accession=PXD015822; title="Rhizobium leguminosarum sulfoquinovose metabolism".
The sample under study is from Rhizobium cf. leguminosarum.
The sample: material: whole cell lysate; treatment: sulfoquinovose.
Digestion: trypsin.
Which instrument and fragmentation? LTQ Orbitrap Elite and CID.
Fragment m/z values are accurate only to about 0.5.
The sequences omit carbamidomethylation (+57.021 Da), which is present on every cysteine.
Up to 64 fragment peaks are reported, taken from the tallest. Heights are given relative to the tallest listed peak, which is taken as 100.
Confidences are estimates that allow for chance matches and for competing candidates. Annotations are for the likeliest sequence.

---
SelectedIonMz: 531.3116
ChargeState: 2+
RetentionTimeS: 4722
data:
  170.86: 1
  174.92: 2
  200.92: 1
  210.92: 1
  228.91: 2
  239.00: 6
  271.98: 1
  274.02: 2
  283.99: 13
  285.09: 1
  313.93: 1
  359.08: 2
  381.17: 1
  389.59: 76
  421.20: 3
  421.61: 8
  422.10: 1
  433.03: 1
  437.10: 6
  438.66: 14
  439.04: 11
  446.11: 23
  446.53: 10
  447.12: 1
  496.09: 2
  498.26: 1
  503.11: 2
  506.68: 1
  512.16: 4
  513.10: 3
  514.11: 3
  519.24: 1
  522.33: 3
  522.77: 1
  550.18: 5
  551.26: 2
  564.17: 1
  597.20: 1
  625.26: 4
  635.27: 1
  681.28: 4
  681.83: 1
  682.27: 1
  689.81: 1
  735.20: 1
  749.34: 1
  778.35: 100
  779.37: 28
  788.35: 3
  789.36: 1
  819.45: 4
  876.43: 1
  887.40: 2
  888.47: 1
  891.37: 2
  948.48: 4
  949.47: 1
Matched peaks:
mz,ion
437.10,y(3) +YVR
550.18,y(4) +I
681.28,y(5) +M
778.35,y(6) +P
389.59,y(6)++
446.11,y(7)++ +L
948.48,y(8) +G
283.99,b(3) +LGL
512.16,b(5) +PM
625.26,b(6) +I
788.35,b(7) +Y
522.33,prec-H2O++
551.26,y(4) M+1
779.37,y(6) M+1
789.36,b(7) M+1
949.47,y(8) M+1
Plausible peptides:
* LGLPMIYVR (0.99)
Molecular formula: C50H84N12O11S
Theoretical neutral mass: 1060.6103 Da
Precursor mass error: -1.6 ppm
Intensity explained: 72%
Bonds covered: 7 of 8